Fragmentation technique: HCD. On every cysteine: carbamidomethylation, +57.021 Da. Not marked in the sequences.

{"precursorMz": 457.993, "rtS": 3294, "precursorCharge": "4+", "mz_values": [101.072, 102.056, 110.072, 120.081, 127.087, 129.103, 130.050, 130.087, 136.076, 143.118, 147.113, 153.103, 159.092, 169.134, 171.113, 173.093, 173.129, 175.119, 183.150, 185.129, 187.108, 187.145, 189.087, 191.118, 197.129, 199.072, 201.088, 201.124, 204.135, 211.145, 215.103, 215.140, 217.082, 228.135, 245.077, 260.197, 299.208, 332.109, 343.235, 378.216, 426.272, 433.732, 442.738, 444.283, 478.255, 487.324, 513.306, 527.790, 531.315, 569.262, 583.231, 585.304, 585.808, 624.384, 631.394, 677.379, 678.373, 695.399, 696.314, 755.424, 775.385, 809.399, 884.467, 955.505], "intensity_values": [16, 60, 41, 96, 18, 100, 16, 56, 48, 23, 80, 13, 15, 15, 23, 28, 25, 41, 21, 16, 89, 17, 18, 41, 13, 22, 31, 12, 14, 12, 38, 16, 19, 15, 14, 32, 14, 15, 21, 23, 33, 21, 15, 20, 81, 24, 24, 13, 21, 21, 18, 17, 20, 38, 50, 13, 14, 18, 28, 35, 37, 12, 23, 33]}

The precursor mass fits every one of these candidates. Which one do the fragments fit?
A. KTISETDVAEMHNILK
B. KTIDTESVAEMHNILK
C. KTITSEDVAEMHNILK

C - KTITSEDVAEMHNILK. b and y ion matches: 15 for A, 14 for B and 17 for C.

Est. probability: 0.99
Fragment assignments: [(147.113, "y1"), (260.197, "y2"), (187.145, "y3^2"), (487.324, "y4"), (624.384, "y5"), (755.424, "y6"), (378.216, "y6^2"), (884.467, "y7"), (442.738, "y7^2"), (955.505, "y8"), (478.255, "y8^2"), (527.790, "y9^2"), (585.304, "y10^2"), (343.235, "b3"), (444.283, "b4"), (531.315, "b5"), (775.385, "b7"), (129.103, "y1-H2O"), (130.087, "y1-NH3"), (433.732, "y7-H2O^2"), (426.272, "b4-H2O"), (513.306, "b5-H2O"), (332.109, "internal SED"), (102.056, "imm. E"), (110.072, "imm. H"), (585.808, "y10^2 iso1")]